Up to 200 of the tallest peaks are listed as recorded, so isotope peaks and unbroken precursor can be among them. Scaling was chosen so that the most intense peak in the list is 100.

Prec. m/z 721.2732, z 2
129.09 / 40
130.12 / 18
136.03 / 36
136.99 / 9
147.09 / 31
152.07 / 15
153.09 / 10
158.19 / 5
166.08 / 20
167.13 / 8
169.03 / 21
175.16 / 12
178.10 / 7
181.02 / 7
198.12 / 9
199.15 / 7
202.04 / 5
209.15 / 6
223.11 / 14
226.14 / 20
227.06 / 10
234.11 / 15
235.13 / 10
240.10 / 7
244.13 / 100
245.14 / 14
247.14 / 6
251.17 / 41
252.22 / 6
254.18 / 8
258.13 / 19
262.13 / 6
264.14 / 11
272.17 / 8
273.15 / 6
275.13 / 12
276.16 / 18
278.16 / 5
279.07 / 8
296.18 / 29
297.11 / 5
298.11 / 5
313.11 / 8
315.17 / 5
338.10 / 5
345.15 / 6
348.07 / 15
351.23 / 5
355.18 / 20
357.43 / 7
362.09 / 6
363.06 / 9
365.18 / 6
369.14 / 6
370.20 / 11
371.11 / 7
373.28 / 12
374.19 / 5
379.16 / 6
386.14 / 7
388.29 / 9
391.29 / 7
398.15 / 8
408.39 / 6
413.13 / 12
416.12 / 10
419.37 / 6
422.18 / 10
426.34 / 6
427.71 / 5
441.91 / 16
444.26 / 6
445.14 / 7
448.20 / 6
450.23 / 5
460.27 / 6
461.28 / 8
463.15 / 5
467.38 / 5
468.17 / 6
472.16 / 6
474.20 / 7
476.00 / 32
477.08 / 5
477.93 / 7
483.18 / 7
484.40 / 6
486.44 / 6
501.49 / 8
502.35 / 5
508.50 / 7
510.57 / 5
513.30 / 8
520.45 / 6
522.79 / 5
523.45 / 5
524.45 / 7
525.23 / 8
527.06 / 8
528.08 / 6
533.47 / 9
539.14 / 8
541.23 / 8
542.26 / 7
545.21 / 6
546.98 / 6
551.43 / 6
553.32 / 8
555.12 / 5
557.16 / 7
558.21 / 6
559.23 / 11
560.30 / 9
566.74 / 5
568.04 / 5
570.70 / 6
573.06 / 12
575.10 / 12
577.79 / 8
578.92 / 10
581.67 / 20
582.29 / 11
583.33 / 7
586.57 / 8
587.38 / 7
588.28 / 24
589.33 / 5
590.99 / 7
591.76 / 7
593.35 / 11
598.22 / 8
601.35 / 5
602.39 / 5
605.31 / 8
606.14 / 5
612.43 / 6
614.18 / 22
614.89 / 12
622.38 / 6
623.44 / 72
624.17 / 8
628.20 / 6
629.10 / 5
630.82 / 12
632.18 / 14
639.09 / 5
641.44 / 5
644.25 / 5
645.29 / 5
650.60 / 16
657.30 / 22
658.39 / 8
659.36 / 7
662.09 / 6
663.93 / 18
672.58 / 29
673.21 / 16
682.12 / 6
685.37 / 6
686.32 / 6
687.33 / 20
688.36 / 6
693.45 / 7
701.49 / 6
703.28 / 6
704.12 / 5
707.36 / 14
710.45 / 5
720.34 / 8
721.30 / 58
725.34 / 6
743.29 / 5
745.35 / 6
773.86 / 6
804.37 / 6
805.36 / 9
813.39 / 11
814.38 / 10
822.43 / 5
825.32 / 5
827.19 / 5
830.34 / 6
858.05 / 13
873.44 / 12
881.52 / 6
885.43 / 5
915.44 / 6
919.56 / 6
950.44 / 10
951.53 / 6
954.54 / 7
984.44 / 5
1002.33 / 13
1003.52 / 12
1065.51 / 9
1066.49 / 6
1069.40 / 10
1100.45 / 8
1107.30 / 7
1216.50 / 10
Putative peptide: T[Phospho]PDS[Phospho]GHVSQEPK (99%)
Modified residues: phosphorylation on T1 and phosphorylation on S4; Formula: C53H86N16O27P2; Calculated mass: 1440.5324 Da; Precursor error: -0.4 ppm; Intensity explained: 24%; Backbone bonds with an ion: 8 of 11; From protein: Rap1 GTPase-activating protein 1 (Rap1gap, A2ALS5); Residues: 522-533; Protein's organism: Mus musculus; Neutral mass: 1440.532 Da
Ions assigned:
| m/z | ion |
|---|---|
| 147.09 | y1 |
| 244.13 | y2 |
| 373.28 | y3 |
| 588.28 | y5 |
| 687.33 | y6 |
| 881.52 | y8 |
| 630.82 | y11^2+ |
| 279.07 | b2 |
| 1069.40 | b9 |
| 129.09 | y1-H2O |
| 226.14 | y2-H2O |
| 355.18 | y3-H2O |
| 950.44 | y9-H3PO4 |
| 476.00 | y9-H3PO4^2+ |
| 1065.51 | y10-H3PO4 |
| 181.02 | b2-H3PO4 |
| 296.18 | b3-H3PO4 |
| 463.15 | b4-H3PO4 |
| 657.30 | b6-H3PO4 |
| 1100.45 | b10-H3PO4 |
| 251.17 | a2 |
| 589.33 | y5 isotope |
| 658.39 | b6-H3PO4 isotope |
| 688.36 | y6 isotope |
| 951.53 | y9-H3PO4 isotope |
| 1066.49 | y10-H3PO4 isotope |

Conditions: Biological source: Mus musculus. Spectra from Orbitrap Fusion Lumos. Fragment tolerance: 0.5 m/z.